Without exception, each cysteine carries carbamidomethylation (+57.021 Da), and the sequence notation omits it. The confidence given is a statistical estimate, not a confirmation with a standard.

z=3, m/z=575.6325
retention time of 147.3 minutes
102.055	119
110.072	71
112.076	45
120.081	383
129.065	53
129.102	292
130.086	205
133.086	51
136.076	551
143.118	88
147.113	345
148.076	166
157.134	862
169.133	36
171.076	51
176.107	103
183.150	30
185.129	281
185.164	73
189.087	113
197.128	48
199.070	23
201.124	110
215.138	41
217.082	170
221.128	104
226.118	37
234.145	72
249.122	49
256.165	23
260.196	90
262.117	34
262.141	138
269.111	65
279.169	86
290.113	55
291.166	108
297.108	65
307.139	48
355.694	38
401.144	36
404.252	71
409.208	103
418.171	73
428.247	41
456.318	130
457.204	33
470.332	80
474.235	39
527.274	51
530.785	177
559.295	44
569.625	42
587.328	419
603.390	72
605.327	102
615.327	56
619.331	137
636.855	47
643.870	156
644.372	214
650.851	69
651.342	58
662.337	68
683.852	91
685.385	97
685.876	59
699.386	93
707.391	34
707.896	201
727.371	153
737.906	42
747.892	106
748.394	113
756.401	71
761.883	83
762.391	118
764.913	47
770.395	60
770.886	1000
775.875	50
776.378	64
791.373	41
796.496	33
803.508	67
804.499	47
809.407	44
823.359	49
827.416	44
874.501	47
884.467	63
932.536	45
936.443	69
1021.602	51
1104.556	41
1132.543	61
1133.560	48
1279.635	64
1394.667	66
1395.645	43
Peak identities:
y1 +K 147.11
y2 +N[Deamidated] 262.14
y3 +F 409.21
y5 +PV 605.33
y7 +RL 874.50
y10^2+ +SFE 619.33
y11^2+ +E 683.85
y12^2+ +S 727.37
y13^2+ +S 770.89
y14^2+ +L 827.42
b2 +AL 185.13
y1-H2O 129.10
y1-NH3 130.09
y13-H2O^2+ 761.88
a2 157.13
parent-H2O^3+ 569.63
immonium E 102.06
immonium F 120.08
y13-H2O^2+ iso1 762.39
Ranking:
1. ALSSESFERLPVFN[Deamidated]K (0.99)
Modified residues: deamidation on N14; Molecular formula: C78H121N19O25; Theoretical neutral mass: 1723.8781 Da; Precursor mass error: -1.4 ppm; Matched intensity: 41%; Bonds covered: 10 of 14

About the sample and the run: In terms of species, the sample is from Homo sapiens. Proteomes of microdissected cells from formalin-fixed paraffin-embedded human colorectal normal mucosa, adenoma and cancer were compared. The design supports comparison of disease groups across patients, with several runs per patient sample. The proteins underwent trypsin digestion. The technique used to fragment the peptides was HCD.